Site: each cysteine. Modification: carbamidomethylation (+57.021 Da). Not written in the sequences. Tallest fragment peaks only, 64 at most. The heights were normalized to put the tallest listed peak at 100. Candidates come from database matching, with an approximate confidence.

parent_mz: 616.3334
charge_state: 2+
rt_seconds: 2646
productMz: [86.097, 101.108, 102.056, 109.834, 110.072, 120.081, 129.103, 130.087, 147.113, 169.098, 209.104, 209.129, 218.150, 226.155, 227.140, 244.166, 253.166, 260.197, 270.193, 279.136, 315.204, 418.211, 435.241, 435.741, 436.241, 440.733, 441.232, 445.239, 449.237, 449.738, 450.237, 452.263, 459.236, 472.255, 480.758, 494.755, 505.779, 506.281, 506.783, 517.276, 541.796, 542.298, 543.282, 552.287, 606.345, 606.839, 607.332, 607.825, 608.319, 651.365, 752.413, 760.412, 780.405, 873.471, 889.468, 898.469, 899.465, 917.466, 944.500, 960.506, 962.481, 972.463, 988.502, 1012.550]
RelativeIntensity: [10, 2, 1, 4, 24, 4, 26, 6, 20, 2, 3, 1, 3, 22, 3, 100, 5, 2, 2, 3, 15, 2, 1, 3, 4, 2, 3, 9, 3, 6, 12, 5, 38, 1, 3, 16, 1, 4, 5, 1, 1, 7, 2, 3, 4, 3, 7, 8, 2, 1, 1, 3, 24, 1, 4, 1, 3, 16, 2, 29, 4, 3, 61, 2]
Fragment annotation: 86.10 [immonium L/I] | 101.11 [immonium K] | 102.06 [immonium E] | 110.07 [immonium H] | 120.08 [immonium F] | 129.10 [y1-H2O] | 130.09 [y1-NH3] | 147.11 [y1] | 169.10 [internal-AP] | 209.10 [internal-HA] | 226.16 [y2-H2O] | 227.14 [y2-NH3] | 244.17 [y2] | 253.17 [b2-NH3] | 270.19 [b2] | 315.20 [y3] | 435.24 [y4-NH3] | 452.26 [y4] | 459.24 [b7 2+] | 494.76 [b8 2+] | 543.28 [b9 2+] | 607.33 [parent-H2O 2+] | 607.83 [parent-NH3 2+] | 651.37 [b5] | 752.41 [a6] | 780.41 [b6] | 889.47 [a7] | 917.47 [b7] | 960.51 [a8] | 962.48 [y8] | 988.50 [b8]
Assignment: IRAFYEHAPK
How sure: very high, 99%
Also possible: n/a
Chemical formula: C58H86N16O14 | Calculated mass: 1230.6509 Da | Explained intensity: 81% | Bond coverage: 6 of 9 | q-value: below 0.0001 | Source protein: Complement C3 (C3, P01027) | Residues: 207-216 | Precursor neutral mass: 1230.652 Da

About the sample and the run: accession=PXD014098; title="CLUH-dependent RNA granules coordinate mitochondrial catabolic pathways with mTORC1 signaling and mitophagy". Material from Mus musculus was analysed. Sample conditions: material: primary hepatocytes; genotype: liver-specific Cluh knockout. Digestion of the proteins employed trypsin. Fragmentation was carried out by HCD, with Q Exactive as the instrument.